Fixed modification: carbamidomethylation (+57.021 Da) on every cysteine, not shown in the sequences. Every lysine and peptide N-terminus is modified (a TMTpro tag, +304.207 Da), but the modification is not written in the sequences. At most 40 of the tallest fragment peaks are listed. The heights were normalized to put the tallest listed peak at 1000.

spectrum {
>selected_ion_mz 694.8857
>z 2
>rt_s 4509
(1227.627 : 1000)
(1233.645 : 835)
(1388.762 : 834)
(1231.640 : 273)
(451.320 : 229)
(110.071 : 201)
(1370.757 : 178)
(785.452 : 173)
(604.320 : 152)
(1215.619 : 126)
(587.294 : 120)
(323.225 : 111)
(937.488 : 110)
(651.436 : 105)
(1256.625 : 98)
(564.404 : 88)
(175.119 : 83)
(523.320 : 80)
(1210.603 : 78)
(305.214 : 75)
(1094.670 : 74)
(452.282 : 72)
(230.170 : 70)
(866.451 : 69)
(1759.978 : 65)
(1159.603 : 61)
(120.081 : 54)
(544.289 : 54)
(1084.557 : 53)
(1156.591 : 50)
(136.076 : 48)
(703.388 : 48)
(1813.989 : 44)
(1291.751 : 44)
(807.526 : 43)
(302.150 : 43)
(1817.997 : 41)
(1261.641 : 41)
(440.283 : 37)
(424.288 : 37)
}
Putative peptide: FAYVPFGAGR
Probability correct: 99%
Competing matches: none
PTMs: only the fixed ones; Monoisotopic mass: 1387.7573 Da; Mass error: -0.3 ppm; Taxon: Rattus norvegicus; Precursor neutral mass: 1387.757 Da; Stretches of unproven order: P5-G9
Annotated peaks: 120.081 is F immonium | 136.076 is Y immonium | 175.119 is y1 | 305.214 is whole tag | 424.288 is a1 | 452.282 is b1 | 523.320 is b2 | 587.294 is y6-17 | 604.320 is y6 | 703.388 is y7 | 785.452 is b4 | 866.451 is y8 | 937.488 is y9 | 1388.762 is precursor

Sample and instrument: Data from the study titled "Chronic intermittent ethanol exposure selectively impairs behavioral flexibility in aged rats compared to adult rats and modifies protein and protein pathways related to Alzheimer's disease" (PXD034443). The sample under study is from Rattus norvegicus. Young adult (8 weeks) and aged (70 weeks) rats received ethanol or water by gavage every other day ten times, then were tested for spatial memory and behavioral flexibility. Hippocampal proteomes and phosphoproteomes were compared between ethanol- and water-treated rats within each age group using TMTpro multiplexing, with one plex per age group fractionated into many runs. Conditions of this sample: material: hippocampus; time: young adult (8 weeks old at start); tmt mix: ethanol gavage and water gavage rats; fraction: 20. Digested with trypsin. Analysis was carried out on Q Exactive HF.